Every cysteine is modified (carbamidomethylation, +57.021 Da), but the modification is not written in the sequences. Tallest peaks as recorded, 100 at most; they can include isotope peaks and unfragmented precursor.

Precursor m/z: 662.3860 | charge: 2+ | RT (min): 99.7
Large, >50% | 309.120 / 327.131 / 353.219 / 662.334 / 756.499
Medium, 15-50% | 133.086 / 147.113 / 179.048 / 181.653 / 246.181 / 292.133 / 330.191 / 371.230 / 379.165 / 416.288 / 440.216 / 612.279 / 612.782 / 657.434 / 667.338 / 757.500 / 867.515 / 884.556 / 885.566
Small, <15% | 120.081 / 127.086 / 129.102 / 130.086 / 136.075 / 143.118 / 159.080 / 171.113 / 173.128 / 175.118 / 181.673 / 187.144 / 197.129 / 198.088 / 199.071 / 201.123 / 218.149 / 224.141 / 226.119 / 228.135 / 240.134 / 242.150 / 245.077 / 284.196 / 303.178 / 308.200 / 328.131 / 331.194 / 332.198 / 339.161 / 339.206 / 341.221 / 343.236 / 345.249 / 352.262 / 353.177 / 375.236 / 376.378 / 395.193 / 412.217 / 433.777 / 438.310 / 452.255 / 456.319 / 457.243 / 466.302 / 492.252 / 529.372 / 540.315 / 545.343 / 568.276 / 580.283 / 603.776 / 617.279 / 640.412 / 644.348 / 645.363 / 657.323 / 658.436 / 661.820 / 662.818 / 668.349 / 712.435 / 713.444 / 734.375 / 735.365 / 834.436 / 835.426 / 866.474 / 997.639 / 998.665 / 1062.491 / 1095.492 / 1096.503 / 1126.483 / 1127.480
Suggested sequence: [-17.0265]-QSQLQVQIAVVK (99%)
Error: +1.2 ppm; Cleavages seen: 10 of 11; Protein match: Probable endopeptidase Rv2190c (Rv2190c, P9WHU3); Residues: 191-202; Protein's organism: Mycobacterium tuberculosis; Measured neutral mass: 1322.757 Da; Order taken from the database: Q1-S2
Fragment matches:
- 327.13: b3
- 309.12: b3-H2O
- 756.50: y7
- 440.22: b4
- 884.56: y8
- 657.43: y6
- 246.18: y2
- 147.11: y1
- 757.50: y7 iso1
- 416.29: y4
- 667.34: b6
- 885.57: y8 iso1
- 529.37: y5
- 345.25: y3
- 568.28: b5
- 129.10: y1-H2O
- 284.20: IAV internal
- 412.22: a4
- 640.41: y6-NH3
- 658.44: y6 iso1
- 328.13: b3 iso1
- 457.24: SQLQ internal
- 997.64: y9
- 199.07: b2
- 341.22: LQV internal
- 130.09: y1-NH3

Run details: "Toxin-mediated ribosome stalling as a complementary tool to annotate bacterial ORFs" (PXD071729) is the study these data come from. The sample was taken from Mycobacterium tuberculosis H37Rv. The proteins underwent trypsin digestion. The measurements were made on Orbitrap Eclipse.